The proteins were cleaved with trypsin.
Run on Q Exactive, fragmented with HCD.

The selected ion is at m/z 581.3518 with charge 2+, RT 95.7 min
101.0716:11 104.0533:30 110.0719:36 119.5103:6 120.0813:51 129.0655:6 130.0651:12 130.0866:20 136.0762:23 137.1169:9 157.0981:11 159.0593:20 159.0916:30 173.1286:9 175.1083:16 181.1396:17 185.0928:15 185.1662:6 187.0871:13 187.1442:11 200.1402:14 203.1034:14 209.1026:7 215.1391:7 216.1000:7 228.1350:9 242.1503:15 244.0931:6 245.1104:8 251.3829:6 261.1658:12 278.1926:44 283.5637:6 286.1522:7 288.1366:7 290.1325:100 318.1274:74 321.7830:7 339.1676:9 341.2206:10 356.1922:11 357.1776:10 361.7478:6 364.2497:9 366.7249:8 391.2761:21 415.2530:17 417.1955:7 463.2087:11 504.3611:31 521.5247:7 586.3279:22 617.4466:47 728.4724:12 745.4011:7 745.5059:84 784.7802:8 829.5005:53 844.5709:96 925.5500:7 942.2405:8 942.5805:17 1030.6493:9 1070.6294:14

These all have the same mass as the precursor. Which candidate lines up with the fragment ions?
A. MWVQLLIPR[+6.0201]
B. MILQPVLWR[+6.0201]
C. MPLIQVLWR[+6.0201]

Choice A, MWVQLLIPR[+6.0201].

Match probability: 0.99
Identified fragments:
| m/z | ion |
|---|---|
| 181.1396 | y_1 |
| 278.1926 | y_2 |
| 391.2761 | y_3 |
| 504.3611 | y_4 |
| 617.4466 | y_5 |
| 745.5059 | y_6 |
| 844.5709 | y_7 |
| 1030.6493 | y_8 |
| 318.1274 | b_2 |
| 417.1955 | b_3 |
| 261.1658 | y_2-NH3 |
| 728.4724 | y_6-NH3 |
| 290.1325 | a_2 |
| 200.1402 | int. VQ-CO |
| 228.1350 | int. VQ |
| 242.1503 | int. QL |
| 341.2206 | int. VQL |
| 101.0716 | immonium Q |
| 104.0533 | immonium M |
| 159.0916 | immonium W |